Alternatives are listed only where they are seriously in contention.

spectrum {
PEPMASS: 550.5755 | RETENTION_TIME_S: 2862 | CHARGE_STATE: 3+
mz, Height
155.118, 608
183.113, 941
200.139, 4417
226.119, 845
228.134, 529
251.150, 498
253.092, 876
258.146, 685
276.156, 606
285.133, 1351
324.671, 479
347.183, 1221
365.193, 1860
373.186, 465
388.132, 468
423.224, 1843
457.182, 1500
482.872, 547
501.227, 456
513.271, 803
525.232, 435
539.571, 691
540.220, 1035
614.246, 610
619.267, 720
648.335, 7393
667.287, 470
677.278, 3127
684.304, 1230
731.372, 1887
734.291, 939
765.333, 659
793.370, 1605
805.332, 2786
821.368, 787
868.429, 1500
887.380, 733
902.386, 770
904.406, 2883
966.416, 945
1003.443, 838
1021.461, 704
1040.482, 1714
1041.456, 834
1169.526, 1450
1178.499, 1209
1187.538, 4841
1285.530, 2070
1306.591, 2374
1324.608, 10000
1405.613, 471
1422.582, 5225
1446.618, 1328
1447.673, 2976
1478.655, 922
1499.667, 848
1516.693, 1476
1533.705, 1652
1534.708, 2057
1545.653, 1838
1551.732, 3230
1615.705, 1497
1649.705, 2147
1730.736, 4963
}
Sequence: NLHFGDHT[Phospho]PQFEK (0.99)
Molecular formula: C71H101N20O24P; Calculated monoisotopic mass: 1648.7035 Da; Error: +0.7 ppm; Backbone bonds with an ion: 7 of 12; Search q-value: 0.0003; Protein match: Solute carrier family 25 member 46-like (LOC113084149, A0A6P6NNE2); Location: 54-66; Residues the ladder does not order: N1-L2, F4-D6, P9-Q10, E12-K13
Identified fragments: a2 at 200.139 | int(PQ) at 226.119 | b2 at 228.134 | int(LH) at 251.150 | int(DH) at 253.092 | y2-H2O at 258.146 | y2 at 276.156 | int(HF) at 285.133 | y5++ at 324.671 | b3-H2O at 347.183 | b3 at 365.193 | int(PQF) at 373.186 | y3 at 423.224 | int(HFGD) at 457.182 | b10++ at 614.246 | y5 at 648.335 | b6-NH3 at 667.287 | b6 at 684.304 | y6-H3PO4 at 731.372 | a7 at 793.370 | b7 at 821.368 | y7-H3PO4 at 868.429 | b8-H3PO4 at 904.406 | y9-H3PO4 at 1040.482 | y10-H3PO4 at 1187.538 | y10 at 1285.530 | y11-H3PO4 at 1324.608 | y11 at 1422.582 | precursor at 1649.705

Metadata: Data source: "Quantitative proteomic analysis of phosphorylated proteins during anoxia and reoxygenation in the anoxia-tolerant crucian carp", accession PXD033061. The sample was obtained from Carassius carassius. Conditions of this sample: material: brain; extract: phosphopeptides (TiO2 enrichment). The proteins had been digested by trypsin. The instrument in this experiment was Q Exactive.